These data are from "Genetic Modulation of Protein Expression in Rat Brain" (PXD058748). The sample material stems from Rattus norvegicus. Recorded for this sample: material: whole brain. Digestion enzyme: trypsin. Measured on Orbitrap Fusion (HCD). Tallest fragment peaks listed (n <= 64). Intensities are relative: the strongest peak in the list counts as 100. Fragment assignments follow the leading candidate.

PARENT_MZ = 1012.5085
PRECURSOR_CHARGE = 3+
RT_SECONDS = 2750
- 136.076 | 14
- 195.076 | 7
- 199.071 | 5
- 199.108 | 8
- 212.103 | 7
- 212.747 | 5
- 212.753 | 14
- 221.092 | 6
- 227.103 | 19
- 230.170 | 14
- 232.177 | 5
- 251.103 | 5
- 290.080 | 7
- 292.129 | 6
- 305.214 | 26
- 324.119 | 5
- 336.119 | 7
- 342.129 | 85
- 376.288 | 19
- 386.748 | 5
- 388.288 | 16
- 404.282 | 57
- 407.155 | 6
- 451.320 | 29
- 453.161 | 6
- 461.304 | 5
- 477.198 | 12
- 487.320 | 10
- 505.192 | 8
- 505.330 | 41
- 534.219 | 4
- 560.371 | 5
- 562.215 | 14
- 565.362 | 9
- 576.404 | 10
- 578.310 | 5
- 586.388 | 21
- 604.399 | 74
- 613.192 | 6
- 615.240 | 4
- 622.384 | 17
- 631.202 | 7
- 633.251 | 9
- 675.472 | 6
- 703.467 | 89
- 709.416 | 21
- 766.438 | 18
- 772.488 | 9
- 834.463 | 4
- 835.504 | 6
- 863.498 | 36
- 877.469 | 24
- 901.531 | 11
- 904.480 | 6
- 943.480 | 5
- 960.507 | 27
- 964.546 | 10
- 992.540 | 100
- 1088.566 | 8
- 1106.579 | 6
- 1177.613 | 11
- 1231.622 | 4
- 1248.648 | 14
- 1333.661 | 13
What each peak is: 136.076 is imm Y, 199.108 is internal EP-CO, 221.092 is internal YG, 227.103 is internal EP, 290.080 is internal C[+57.0215]E, 292.129 is internal YGA, 305.214 is intact tag, 324.119 is internal PED-H2O, 336.119 is internal DYG, 342.129 is internal PED, 376.288 is a1, 404.282 is b1, 407.155 is internal DYGA, 451.320 is y1, 487.320 is b2-H2O, 505.192 is internal PEDY, 505.330 is b2, 562.215 is internal PEDYG, 565.362 is y2, 576.404 is a3, 586.388 is b3-H2O, 604.399 is b3, 622.384 is y3, 633.251 is internal PEDYGA, 675.472 is a4, 703.467 is b4, 709.416 is y4, 766.438 is y5, 835.504 is a5, 863.498 is b5, 877.469 is y6-NH3, 964.546 is a6, 992.540 is b6, 1106.579 is y8-CH4SO, 1177.613 is y9-CH4SO, 1248.648 is y10-CH4SO, 1333.661 is b9
Putative IDs:
* [+304.2071]-VTVVC[+57.0215]EPEDYGAVAAEM[+15.9949]QGSGNK[+304.2071] [strong, 90%]
Chemical formula: C116[13C]14H209N29[15N]4O45S2
Theoretical neutral mass: 3034.4873 Da
Intensity explained: 80%
Cleavages seen: 12 of 22
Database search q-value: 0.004